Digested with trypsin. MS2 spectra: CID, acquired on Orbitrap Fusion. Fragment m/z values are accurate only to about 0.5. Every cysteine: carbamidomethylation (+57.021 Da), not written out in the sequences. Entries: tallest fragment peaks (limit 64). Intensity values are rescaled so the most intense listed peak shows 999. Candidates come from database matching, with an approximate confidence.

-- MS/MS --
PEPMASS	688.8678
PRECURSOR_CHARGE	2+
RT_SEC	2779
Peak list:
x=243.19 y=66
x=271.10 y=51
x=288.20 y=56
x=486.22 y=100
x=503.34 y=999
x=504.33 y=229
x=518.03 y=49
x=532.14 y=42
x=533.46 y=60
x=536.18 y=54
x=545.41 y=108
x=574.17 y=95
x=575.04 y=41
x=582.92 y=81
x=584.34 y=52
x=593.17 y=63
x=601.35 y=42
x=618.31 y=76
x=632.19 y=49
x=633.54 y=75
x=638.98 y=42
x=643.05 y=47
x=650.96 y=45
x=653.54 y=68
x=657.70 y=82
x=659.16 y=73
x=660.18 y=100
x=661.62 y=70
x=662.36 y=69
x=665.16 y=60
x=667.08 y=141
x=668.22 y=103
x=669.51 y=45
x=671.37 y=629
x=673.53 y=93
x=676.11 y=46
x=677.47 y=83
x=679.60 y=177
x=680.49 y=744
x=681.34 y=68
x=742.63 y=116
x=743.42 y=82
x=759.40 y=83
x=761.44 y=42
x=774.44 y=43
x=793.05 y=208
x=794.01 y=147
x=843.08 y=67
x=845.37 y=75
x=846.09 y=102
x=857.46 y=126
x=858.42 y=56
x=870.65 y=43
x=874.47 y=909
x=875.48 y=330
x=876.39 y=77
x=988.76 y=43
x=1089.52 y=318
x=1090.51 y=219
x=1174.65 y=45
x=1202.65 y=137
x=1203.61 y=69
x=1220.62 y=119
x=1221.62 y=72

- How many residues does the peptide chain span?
  Peptide length = 11 residues.

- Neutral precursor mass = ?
  1375.721 Da = 2 × (m/z − 1.00728).

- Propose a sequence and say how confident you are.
  RMPFQVDNTLR (very strong)

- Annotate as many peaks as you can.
  503.34 (y4+), 618.31 (y5+), 845.37 (y7+), 1220.62 (y10+), 532.14 (b4+), 759.40 (b6+), 874.47 (b7+), 1202.65 (b10+), 601.35 (y5-NH3+), 271.10 (b2-NH3+), 857.46 (b7-NH3+), 1174.65 (a10+), 545.41 (y9++ or b9++), 1089.52 (y9+ or b9+), 504.33 (y4+ iso1), 858.42 (b7-NH3+ iso1), 875.48 (b7+ iso1), 1221.62 (y10+ iso1)

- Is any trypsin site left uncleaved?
  1 left uncut: after R1.

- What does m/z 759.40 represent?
  The peak at m/z 759.40 is assigned to b6+, which represents the first 6 residues (RMPFQV), charge 1+.

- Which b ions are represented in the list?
  b4, b6, b7 and b10.